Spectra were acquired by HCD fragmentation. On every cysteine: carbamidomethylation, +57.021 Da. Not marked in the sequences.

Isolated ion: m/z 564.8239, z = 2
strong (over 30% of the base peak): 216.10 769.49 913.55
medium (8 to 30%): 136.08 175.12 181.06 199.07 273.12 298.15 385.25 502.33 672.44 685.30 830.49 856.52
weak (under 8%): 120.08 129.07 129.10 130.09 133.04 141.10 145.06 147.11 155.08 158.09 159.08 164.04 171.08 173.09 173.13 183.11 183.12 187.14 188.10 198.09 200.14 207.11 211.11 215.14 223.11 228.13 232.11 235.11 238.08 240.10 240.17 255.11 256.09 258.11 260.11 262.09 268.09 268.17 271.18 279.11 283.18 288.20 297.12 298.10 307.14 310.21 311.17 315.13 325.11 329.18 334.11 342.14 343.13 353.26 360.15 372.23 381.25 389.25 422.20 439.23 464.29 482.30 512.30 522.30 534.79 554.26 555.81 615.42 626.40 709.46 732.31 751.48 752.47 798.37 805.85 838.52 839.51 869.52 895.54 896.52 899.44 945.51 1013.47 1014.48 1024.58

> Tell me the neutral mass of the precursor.
1127.633 Da, the result of (m/z minus 1.00728) times 2.

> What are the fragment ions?
175.12 is y1, 288.20 is y2, 389.25 is y3, 502.33 is y4, 615.42 is y5, 672.44 is y6, 769.49 is y7, 385.25 is y7^2, 856.52 is y8, 913.55 is y9, 216.10 is b2, 273.12 is b3, 360.15 is b4, 158.09 is y1-NH3, 271.18 is y2-NH3, 372.23 is y3-NH3, 751.48 is y7-H2O, 752.47 is y7-NH3, 838.52 is y8-H2O, 839.51 is y8-NH3, 895.54 is y9-H2O, 896.52 is y9-NH3, 1024.58 is y10-NH3, 512.30 is y10-H2O^2, 198.09 is b2-H2O, 199.07 is b2-NH3, 255.11 is b3-H2O, 256.09 is b3-NH3, 342.14 is b4-H2O, 343.13 is b4-NH3, 188.10 is a2, 145.06 is int(GS), 155.08 is int(PG), 187.14 is int(LT-CO), 215.14 is int(LT), 268.17 is int(PGI), 381.25 is int(PGIL), 482.30 is int(PGILT)

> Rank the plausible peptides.
SQGSPGILTLR (confident, 99%)